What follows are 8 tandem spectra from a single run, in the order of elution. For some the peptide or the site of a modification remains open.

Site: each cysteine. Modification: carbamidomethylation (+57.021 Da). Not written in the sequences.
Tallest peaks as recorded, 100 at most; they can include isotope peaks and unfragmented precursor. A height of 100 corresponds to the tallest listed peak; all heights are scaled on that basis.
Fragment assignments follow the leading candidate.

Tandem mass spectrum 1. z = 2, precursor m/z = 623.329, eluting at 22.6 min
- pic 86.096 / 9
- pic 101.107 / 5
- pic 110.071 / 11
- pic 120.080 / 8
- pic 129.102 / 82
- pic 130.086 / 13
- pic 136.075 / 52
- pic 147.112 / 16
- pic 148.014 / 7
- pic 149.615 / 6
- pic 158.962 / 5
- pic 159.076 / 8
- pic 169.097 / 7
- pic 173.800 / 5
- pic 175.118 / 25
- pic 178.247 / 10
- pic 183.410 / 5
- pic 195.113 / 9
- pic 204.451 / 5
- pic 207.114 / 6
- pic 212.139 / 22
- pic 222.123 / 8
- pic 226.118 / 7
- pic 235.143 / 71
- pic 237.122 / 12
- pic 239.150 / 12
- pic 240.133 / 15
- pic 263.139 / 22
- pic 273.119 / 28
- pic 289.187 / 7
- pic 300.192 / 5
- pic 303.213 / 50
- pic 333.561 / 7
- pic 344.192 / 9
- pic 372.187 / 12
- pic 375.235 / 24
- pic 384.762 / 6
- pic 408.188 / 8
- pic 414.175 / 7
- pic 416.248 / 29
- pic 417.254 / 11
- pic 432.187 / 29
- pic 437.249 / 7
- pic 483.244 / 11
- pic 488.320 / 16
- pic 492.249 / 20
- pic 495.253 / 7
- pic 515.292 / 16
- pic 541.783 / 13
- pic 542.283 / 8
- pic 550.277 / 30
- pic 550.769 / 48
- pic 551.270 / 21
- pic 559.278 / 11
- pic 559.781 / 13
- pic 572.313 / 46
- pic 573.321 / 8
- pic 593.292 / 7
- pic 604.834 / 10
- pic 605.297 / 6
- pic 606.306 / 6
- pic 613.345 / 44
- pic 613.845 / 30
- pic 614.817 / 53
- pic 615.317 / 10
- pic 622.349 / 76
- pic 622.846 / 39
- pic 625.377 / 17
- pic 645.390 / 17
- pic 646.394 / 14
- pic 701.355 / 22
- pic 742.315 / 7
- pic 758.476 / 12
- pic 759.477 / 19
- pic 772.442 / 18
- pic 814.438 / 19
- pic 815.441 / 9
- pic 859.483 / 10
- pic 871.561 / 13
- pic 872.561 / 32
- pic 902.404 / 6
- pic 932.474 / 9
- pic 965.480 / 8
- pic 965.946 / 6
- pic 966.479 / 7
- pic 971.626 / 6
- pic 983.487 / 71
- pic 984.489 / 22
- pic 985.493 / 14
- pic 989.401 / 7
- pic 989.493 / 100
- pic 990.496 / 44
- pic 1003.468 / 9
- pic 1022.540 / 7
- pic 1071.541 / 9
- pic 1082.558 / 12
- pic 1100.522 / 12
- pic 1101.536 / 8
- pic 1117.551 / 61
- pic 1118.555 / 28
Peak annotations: 989.493 -> y8+, 1117.551 -> y9+, 614.817 -> precursor-NH3++, 550.769 -> y9-NH3++, 990.496 -> y8+ isotope, 550.277 -> y9-H2O++, 1118.555 -> y9+ isotope, 175.118 -> y1+, 375.235 -> y3+, 551.270 -> y9-NH3++ isotope, 772.442 -> y6+, 625.377 -> y5+, 488.320 -> y4+, 240.133 -> b2-NH3+, 559.781 -> y9++ isotope, 1100.522 -> y9-NH3+, 239.150 -> b2-H2O+, 110.071 -> immonium H, 559.278 -> y9++, 615.317 -> precursor-NH3++ isotope, 1071.541 -> b9+, 932.474 -> y7+, 86.096 -> immonium L/I, 120.080 -> immonium F, 495.253 -> y8++, 101.107 -> a1+
Proposed peptide: KQGCFHITVR
Assignment confidence: 99%
Lower-ranked matches: none
Explained intensity: 32%
Apparently also in the isolation window: TGNVLITKPATK/2 at m/z 621.87, with 147.112 -> y1+, 159.076 -> b2+, 273.119 -> b3+, 372.187 -> b4+, 416.248 -> y4+, 645.390 -> y6+, 758.476 -> y7+, 871.561 -> y8+

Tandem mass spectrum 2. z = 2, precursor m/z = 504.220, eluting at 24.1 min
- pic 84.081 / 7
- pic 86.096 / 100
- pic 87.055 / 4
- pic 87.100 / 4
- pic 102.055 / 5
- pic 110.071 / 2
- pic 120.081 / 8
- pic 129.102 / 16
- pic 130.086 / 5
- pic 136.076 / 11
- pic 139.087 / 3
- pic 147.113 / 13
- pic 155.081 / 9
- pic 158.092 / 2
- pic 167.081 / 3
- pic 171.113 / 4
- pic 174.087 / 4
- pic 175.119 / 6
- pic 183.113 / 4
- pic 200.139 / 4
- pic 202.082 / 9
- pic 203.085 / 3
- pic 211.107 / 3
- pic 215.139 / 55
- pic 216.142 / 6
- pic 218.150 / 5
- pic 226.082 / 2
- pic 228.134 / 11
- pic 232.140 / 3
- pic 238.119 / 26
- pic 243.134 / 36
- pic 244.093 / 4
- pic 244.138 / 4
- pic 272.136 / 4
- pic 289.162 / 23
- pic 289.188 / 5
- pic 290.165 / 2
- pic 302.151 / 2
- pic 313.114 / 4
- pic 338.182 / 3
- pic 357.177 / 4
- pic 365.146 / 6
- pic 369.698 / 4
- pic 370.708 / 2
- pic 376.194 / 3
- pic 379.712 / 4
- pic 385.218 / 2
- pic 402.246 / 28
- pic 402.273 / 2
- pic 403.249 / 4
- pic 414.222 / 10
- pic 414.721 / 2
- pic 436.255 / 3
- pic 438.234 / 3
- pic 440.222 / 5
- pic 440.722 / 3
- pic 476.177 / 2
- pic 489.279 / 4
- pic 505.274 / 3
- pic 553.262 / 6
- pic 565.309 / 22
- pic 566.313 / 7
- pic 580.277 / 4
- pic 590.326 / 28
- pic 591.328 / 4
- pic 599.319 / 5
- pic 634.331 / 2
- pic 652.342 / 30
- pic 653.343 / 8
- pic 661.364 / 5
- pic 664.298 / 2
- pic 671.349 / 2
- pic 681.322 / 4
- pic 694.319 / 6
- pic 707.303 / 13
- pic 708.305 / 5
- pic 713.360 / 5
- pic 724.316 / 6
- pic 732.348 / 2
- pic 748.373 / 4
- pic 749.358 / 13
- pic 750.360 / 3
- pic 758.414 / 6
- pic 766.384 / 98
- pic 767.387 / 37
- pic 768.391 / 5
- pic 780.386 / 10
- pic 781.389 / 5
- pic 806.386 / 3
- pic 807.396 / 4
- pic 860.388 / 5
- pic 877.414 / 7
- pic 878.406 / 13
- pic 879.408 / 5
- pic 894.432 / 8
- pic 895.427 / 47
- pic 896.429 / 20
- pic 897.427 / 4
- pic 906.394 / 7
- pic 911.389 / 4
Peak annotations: 129.102 -> y1-H2O+, 147.113 -> y1+, 136.076 -> immonium Y, 120.081 -> immonium F, 84.081 -> immonium K-NH3, 289.188 -> y3+, 218.150 -> y2+, 713.360 -> y6+, 130.086 -> y1-NH3+, 599.319 -> y5+, 87.055 -> immonium N, 200.139 -> y2-H2O+, 436.255 -> y4+
Proposed peptide: M[Oxidation]M[Oxidation]NYFAAK
Assignment confidence: 90%
Lower-ranked matches: none
Explained intensity: 9%
Apparently also in the isolation window: IENSYIGGR/2 at m/z 504.76, with 175.119 -> y1+, 232.140 -> y2+, 243.134 -> b2+, 289.162 -> y3+, 357.177 -> b3+, 402.246 -> y4+, 565.309 -> y5+, 652.342 -> y6+, 766.384 -> y7+, 895.427 -> y8+

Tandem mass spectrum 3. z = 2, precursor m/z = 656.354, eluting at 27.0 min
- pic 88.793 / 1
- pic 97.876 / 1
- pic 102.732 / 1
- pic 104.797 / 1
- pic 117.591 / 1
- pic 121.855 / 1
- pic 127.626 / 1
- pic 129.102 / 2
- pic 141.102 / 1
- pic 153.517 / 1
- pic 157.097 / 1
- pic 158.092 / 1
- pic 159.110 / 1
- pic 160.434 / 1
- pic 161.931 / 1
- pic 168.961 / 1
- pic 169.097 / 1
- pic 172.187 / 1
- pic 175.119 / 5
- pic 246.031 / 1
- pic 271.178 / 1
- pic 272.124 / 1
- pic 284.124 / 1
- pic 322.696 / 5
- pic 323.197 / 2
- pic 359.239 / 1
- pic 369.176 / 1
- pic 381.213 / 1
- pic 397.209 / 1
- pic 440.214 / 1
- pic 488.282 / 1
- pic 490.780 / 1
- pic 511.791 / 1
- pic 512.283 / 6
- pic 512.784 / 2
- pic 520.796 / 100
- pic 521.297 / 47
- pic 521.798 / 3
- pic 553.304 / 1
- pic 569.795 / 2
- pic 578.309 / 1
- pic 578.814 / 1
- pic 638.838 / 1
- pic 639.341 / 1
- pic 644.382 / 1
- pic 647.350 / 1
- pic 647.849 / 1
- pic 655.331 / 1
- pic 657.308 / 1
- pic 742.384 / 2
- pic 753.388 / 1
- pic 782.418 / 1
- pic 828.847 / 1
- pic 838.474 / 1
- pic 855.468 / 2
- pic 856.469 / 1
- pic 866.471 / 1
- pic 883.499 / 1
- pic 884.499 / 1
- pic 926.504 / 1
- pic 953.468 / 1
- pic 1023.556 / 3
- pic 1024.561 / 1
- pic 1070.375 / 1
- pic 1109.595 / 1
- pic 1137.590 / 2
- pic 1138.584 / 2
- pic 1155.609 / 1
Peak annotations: 520.796 -> y9++, 521.297 -> y9++ isotope, 512.283 -> y9-NH3++, 175.119 -> y1+, 521.798 -> y9++ 2nd isotope, 1023.556 -> y9-NH3+, 1137.590 -> b11+, 512.784 -> y9-NH3++ isotope, 1138.584 -> b11+ isotope, 569.795 -> y10-NH3++, 855.468 -> y7-NH3+, 742.384 -> y6-NH3+, 129.102 -> a2+, 511.791 -> y9-H2O++, 157.097 -> b2+, 578.309 -> y10++, 926.504 -> y8-NH3+, 644.382 -> y5+, 359.239 -> y3+, 169.097 -> internal-PA, 272.124 -> b3+, 856.469 -> y7-NH3+ isotope, 488.282 -> y4+, 953.468 -> b9+, 397.209 -> internal-DPAL, 1109.595 -> a11+, 284.124 -> internal-DPA, 440.214 -> b5+, 1155.609 -> y10+, 647.350 -> precursor-H2O++, 1024.561 -> y9-NH3+ isotope, 141.102 -> internal-PA-CO, 578.814 -> y10++ isotope, 369.176 -> b4+, 271.178 -> y2-NH3+, 158.092 -> y1-NH3+
Proposed peptide: GVDPALDREALR
Assignment confidence: 90%
Lower-ranked matches: none
Explained intensity: 90%

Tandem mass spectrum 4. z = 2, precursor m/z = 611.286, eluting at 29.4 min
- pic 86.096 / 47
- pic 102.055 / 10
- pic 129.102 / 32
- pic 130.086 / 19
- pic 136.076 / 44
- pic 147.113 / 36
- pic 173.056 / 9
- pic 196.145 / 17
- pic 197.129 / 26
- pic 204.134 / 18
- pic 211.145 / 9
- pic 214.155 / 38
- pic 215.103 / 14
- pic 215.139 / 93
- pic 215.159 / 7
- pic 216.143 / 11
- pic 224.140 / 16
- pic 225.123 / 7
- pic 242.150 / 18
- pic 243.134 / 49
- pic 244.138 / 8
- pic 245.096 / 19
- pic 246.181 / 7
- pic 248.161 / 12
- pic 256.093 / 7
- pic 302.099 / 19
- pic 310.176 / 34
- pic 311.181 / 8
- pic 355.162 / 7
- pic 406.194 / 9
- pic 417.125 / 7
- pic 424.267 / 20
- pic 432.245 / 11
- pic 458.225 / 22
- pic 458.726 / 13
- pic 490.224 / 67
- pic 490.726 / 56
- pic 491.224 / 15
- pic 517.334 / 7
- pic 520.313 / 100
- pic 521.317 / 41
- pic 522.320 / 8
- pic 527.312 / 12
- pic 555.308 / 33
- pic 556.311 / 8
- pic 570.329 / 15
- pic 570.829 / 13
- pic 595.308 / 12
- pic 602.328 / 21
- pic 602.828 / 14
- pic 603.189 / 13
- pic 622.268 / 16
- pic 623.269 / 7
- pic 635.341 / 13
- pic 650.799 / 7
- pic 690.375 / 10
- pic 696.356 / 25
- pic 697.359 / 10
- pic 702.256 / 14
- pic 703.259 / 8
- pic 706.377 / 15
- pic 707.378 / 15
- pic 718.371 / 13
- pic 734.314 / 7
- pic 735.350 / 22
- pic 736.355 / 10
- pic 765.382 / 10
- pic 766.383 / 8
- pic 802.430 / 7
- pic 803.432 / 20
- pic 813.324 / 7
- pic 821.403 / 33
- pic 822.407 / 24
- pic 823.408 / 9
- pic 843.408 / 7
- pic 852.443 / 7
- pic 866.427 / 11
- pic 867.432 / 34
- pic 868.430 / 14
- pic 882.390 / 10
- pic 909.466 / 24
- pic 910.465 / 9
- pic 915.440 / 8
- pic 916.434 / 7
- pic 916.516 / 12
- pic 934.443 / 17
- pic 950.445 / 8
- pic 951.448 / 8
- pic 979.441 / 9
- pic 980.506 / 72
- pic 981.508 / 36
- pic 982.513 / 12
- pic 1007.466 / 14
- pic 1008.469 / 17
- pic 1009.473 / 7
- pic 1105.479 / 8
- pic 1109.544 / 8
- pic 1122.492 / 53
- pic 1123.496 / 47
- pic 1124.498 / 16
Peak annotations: 215.139 -> a2+, 490.224 -> y9++, 490.726 -> y9++ isotope, 243.134 -> b2+, 86.096 -> immonium L/I, 147.113 -> y1+, 129.102 -> y1-H2O+, 458.225 -> y9-CH4SO++, 735.350 -> y7+, 130.086 -> y1-NH3+, 204.134 -> y2+, 622.268 -> y6+, 491.224 -> y9++ 2nd isotope, 458.726 -> y9-CH4SO++ isotope, 216.143 -> a2+ isotope, 736.355 -> y7+ isotope, 882.390 -> y8+, 102.055 -> a1+, 979.441 -> y9+, 406.194 -> y4+, 915.440 -> y9-CH4SO+, 244.138 -> b2+ isotope, 623.269 -> y6+ isotope, 225.123 -> b2-H2O+
Proposed peptide: ELPM[Oxidation]ITDSDGK
Assignment confidence: 99%
Lower-ranked matches: none
Explained intensity: 31%
Apparently also in the isolation window: LEAGGVTYGEVK/2 at m/z 611.82, with 246.181 -> y2+, 432.245 -> y4+, 595.308 -> y5+, 696.356 -> y6+, 852.443 -> y8+, 909.466 -> y9+, 980.506 -> y10+, 1109.544 -> y11+

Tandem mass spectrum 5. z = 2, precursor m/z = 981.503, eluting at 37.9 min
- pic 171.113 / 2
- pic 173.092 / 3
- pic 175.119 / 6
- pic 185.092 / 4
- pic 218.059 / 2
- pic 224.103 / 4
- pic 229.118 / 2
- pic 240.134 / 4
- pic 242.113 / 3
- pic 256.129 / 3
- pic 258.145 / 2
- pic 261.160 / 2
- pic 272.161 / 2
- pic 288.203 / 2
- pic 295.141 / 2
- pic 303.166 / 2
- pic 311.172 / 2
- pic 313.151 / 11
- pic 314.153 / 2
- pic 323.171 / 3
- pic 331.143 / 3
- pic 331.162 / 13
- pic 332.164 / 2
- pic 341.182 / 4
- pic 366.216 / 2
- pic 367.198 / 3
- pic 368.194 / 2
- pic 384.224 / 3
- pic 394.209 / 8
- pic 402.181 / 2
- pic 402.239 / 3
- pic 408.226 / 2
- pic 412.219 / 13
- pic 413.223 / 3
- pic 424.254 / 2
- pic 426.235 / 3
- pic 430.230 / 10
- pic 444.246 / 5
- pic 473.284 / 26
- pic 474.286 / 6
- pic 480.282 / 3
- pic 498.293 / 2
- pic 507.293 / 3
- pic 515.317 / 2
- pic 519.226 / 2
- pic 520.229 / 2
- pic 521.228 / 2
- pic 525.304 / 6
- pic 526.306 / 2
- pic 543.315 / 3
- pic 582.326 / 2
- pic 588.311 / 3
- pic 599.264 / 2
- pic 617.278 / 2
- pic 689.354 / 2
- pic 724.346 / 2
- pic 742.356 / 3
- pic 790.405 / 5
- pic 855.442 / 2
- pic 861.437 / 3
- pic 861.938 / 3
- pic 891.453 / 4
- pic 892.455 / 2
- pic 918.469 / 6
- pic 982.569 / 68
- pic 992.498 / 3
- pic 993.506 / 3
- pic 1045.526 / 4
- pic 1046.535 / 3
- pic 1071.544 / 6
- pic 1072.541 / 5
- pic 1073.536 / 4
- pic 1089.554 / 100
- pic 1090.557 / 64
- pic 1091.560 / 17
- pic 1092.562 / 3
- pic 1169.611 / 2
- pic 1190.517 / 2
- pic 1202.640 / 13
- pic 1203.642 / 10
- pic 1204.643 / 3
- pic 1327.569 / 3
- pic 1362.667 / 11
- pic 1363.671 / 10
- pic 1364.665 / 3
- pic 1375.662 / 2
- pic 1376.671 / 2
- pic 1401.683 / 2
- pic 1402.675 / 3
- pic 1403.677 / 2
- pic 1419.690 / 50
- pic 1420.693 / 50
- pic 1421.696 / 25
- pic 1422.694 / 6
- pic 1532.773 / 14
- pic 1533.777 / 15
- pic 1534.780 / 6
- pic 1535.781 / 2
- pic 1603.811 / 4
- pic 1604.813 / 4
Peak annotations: 1089.554 -> y10+, 1090.557 -> y10+ isotope, 1420.693 -> y13+ isotope, 1419.690 -> y13+, 473.284 -> y4+, 1421.696 -> y13+ 2nd isotope, 1091.560 -> y10+ 2nd isotope, 1533.777 -> y14+ isotope, 1532.773 -> y14+, 1202.640 -> y11+, 331.162 -> internal-GTTA, 412.219 -> b5-H2O+, 1362.667 -> y12+, 1203.642 -> y11+ isotope, 430.230 -> b5+, 1363.671 -> y12+ isotope, 1534.780 -> y14+ 2nd isotope, 525.304 -> b6-H2O+, 1422.694 -> y13+ 3rd isotope, 474.286 -> y4+ isotope, 175.119 -> y1+, 1071.544 -> b11+, 1072.541 -> b11+ isotope, 790.405 -> y7+, 240.134 -> b3-H2O+, 341.182 -> b4-H2O+, 1604.813 -> y15+ isotope, 891.453 -> y8+, 1073.536 -> b11+ 2nd isotope, 1603.811 -> y15+, 1092.562 -> y10+ 3rd isotope, 1402.675 -> y13-NH3+, 543.315 -> b6+, 742.356 -> b8-H2O+, 173.092 -> internal-TA, 331.143 -> internal-IGC, 1204.643 -> y11+ 2nd isotope, 413.223 -> b5-H2O+ isotope, 992.498 -> y9+, 993.506 -> y9+ isotope, 1364.665 -> y12+ 2nd isotope, 588.311 -> y5+, 1535.781 -> y14+ 3rd isotope, 258.145 -> b3+, 526.306 -> b6-H2O+ isotope, 689.354 -> y6+, 892.455 -> y8+ isotope, 218.059 -> internal-GC, 515.317 -> a6+, 582.326 -> b7-H2O+, 617.278 -> internal-PTTTTD, 1401.683 -> y13-H2O+, 332.164 -> internal-GTTA isotope, 855.442 -> b9-H2O+, 171.113 -> internal-IG, 288.203 -> y2+, 402.181 -> internal-AIGC, 1403.677 -> y13-NH3+ isotope
Proposed peptide: VGTTAIGCIPTTTTDANLR
Assignment confidence: 99%
Lower-ranked matches: none
Explained intensity: 75%

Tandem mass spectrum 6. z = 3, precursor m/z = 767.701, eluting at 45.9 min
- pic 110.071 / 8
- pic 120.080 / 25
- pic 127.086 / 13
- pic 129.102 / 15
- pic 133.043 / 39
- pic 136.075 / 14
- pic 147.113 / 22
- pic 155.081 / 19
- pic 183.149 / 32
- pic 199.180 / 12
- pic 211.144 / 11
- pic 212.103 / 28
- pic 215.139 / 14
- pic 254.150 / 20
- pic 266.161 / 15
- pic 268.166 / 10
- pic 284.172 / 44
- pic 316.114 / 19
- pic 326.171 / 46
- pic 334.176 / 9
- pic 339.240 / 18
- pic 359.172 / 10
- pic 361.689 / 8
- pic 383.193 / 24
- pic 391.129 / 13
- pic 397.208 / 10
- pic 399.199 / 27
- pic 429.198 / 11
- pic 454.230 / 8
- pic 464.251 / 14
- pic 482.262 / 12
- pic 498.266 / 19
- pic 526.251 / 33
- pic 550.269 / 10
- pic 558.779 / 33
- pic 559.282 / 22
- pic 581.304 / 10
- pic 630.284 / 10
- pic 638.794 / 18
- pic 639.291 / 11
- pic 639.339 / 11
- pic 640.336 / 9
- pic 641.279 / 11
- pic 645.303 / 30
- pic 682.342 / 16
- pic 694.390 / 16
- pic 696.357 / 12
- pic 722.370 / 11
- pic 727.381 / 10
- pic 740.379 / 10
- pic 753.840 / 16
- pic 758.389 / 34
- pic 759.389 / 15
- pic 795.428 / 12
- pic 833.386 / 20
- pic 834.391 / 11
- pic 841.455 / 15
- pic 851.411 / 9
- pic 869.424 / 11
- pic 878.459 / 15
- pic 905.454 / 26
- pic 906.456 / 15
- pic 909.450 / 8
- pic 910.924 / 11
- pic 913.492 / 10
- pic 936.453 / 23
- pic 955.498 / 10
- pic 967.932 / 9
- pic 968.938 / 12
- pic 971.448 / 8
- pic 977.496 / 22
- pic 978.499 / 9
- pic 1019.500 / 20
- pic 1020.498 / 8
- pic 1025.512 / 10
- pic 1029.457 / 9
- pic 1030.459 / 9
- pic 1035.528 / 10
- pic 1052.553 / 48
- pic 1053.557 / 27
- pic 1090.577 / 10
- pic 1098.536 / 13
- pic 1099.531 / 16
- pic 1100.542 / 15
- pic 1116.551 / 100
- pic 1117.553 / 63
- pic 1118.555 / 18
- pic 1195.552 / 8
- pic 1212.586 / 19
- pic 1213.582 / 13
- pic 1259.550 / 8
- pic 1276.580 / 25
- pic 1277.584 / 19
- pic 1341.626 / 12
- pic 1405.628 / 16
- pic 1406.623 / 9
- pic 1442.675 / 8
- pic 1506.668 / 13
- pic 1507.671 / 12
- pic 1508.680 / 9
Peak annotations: 1116.551 -> y9+, 1117.553 -> y9+ isotope, 1052.553 -> y9-CH4SO+, 326.171 -> internal-PLD, 284.172 -> y2+, 133.043 -> immonium C(cam), 758.389 -> y6+, 526.251 -> internal-PLDAE, 558.779 -> y9++, 183.149 -> internal-PL-CO, 645.303 -> y5+, 212.103 -> internal-PN, 1053.557 -> y9-CH4SO+ isotope, 399.199 -> y3+, 905.454 -> y7+, 120.080 -> immonium F, 1276.580 -> y10+, 383.193 -> internal-GPLD, 147.113 -> y1+, 559.282 -> y9++ isotope, 1019.500 -> y8+, 254.150 -> b3+, 155.081 -> internal-GP, 498.266 -> y4+, 1212.586 -> y10-CH4SO+, 316.114 -> internal-DAE, 1277.584 -> y10+ isotope, 1118.555 -> y9+ 2nd isotope, 638.794 -> y10++, 1099.531 -> y9-NH3+, 753.840 -> y12++, 682.342 -> b7+, 694.390 -> y6-CH4SO+, 1405.628 -> y11+, 129.102 -> a2+, 1100.542 -> y9-NH3+ isotope, 841.455 -> y7-CH4SO+, 266.161 -> y2-H2O+, 878.459 -> b9-H2O+, 906.456 -> y7+ isotope, 759.389 -> y6+ isotope, 464.251 -> b5-H2O+, 215.139 -> internal-LT, 1098.536 -> y9-H2O+, 1213.582 -> y10-CH4SO+ isotope, 391.129 -> internal-TEC, 1506.668 -> y12+, 127.086 -> internal-GP-CO, 482.262 -> b5+, 795.428 -> b8+, 1507.671 -> y12+ isotope, 1341.626 -> y11-CH4SO+, 639.291 -> y10++ isotope, 429.198 -> internal-LDAE, 211.144 -> internal-PL, 639.339 -> internal-PLDAEL, 550.269 -> y9-NH3++, 740.379 -> y6-H2O+, 359.172 -> internal-PNF, 955.498 -> y8-CH4SO+, 581.304 -> y5-CH4SO+, 397.208 -> internal-PLDA, 268.166 -> internal-GPL, 1025.512 -> b10+, 630.284 -> y10-NH3++, 1508.680 -> y12+ 2nd isotope, 640.336 -> internal-PLDAEL isotope, 967.932 -> y16++, 1406.623 -> y11+ isotope, 110.071 -> immonium H, 1442.675 -> y12-CH4SO+, 1020.498 -> y8+ isotope, 1259.550 -> y10-NH3+
Proposed peptide: VGPLDAELTECPNFLM[Oxidation]VDHK
Assignment confidence: 99%
Lower-ranked matches: none
Explained intensity: 82%; Protein's organism: Prevotella intermedia

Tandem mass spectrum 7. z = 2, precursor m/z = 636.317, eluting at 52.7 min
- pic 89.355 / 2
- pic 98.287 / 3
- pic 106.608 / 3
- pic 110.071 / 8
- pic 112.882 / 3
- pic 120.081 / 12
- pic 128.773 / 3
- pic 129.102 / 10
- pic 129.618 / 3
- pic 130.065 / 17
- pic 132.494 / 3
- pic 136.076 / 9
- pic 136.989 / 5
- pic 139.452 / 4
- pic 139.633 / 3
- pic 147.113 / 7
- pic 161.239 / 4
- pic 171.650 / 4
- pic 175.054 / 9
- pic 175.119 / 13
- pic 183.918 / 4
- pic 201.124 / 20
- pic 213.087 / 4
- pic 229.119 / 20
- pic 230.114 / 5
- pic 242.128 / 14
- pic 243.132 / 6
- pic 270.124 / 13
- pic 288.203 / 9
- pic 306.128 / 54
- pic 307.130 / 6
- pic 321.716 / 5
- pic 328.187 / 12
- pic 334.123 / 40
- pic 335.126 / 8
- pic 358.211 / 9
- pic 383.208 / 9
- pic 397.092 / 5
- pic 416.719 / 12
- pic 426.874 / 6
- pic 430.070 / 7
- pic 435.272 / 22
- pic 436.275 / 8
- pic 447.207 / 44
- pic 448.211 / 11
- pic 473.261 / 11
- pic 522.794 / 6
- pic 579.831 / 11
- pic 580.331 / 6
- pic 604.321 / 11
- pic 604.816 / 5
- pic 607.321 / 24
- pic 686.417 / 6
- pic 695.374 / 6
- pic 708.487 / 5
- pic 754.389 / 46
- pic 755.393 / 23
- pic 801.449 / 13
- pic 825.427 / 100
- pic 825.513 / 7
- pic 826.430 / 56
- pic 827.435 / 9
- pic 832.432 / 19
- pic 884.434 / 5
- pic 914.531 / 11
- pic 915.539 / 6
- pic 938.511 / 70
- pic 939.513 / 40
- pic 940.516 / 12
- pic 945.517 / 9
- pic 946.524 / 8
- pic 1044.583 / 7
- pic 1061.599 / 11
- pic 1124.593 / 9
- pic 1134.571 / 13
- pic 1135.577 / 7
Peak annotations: 825.427 -> y7+, 938.511 -> y8+, 826.430 -> y7+ isotope, 306.128 -> a2+, 754.389 -> y6+, 447.207 -> b3+, 334.123 -> b2+, 939.513 -> y8+ isotope, 607.321 -> y5+, 755.393 -> y6+ isotope, 435.272 -> y3+, 175.119 -> y1+, 270.124 -> b2-CH4SO+, 120.081 -> immonium F, 940.516 -> y8+ 2nd isotope, 448.211 -> b3+ isotope, 604.321 -> precursor-CH4SO++, 1124.593 -> y9+, 827.435 -> y7+ 2nd isotope, 288.203 -> y2+, 383.208 -> b3-CH4SO+, 335.126 -> b2+ isotope, 436.275 -> y3+ isotope, 307.130 -> a2+ isotope
Proposed peptide: M[Oxidation]WLAFGDFLR
Assignment confidence: 99%
Lower-ranked matches: none
Explained intensity: 62%
Apparently also in the isolation window: LPFIDGDILLR/2 at m/z 636.37, with 358.211 -> b3+, 686.417 -> y6+, 801.449 -> y7+, 914.531 -> y8+, 1061.599 -> y9+

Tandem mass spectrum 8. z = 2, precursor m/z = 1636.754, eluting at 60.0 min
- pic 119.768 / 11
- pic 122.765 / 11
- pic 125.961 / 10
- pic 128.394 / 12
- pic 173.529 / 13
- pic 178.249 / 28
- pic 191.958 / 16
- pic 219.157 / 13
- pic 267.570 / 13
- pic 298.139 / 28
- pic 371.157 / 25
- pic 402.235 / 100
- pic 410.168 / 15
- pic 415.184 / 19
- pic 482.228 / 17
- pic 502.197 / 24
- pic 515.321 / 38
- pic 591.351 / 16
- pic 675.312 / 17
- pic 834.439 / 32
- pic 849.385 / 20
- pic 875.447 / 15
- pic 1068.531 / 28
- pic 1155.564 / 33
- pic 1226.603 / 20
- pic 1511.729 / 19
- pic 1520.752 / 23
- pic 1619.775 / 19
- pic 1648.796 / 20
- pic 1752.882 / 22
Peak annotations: 402.235 -> y4+, 515.321 -> y5+, 1155.564 -> y11+, 834.439 -> y8+, 298.139 -> internal-APE, 1068.531 -> y10+, 371.157 -> b4-H2O+, 502.197 -> b5-H2O+, 1752.882 -> y18+, 1226.603 -> y12+, 1511.729 -> y15+, 482.228 -> internal-PEASP
Proposed peptide: SETAMAPEASPSM[Oxidation]DVGALGDIASSFGFDLPTGK
Assignment confidence: 75%
Lower-ranked matches: SETAM[Oxidation]APEASPSMDVGALGDIASSFGFDLPTGK (prob. 15%)

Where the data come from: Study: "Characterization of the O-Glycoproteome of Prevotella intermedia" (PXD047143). The sample comes from Prevotella intermedia ATCC 25611 = DSM 20706. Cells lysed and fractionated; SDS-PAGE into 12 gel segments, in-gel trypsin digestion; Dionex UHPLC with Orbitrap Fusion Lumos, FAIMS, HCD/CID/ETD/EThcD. The sample: strain: ATCC 25611. Proteolytic enzyme: trypsin. The data come from Orbitrap Fusion Lumos.